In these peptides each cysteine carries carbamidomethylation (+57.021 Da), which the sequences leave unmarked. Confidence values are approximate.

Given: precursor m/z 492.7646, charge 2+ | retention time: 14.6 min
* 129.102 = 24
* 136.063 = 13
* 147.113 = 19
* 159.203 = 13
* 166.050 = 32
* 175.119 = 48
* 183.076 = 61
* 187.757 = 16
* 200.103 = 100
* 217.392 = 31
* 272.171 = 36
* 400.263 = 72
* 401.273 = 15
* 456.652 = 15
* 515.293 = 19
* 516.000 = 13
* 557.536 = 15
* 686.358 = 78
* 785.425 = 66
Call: AQVGNDKPR
Confidence: very high
PTMs: none; Elemental formula: C40H69N15O14; Monoisotopic mass: 983.5148 Da; Precursor mass error: -0.2 ppm; Share of listed intensity explained: 70%; Cleavages seen: 6 of 8; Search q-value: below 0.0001; Protein: Dihydroorotate dehydrogenase (quinone) (pyrD, B4EVC3); Taxon: Proteus mirabilis
Labelled peaks: y1 (175.119), b2-NH3 (183.076), b2 (200.103), y2 (272.171), y3 (400.263), y4 (515.293), y6 (686.358), y7 (785.425)

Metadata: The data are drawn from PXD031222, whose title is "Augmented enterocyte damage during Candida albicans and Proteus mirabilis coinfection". Species listed for the study: Candida albicans and Proteus mirabilis HI4320. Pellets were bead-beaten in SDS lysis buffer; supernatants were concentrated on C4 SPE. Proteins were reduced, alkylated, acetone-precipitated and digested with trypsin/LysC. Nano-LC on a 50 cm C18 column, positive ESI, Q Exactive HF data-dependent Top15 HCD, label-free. The sample: strain: HI4320; medium: KBM cell culture medium; treatment: none (unconditioned medium); time: 5 h. Cleavage enzyme: trypsin. Instrument for these spectra: Q Exactive HF.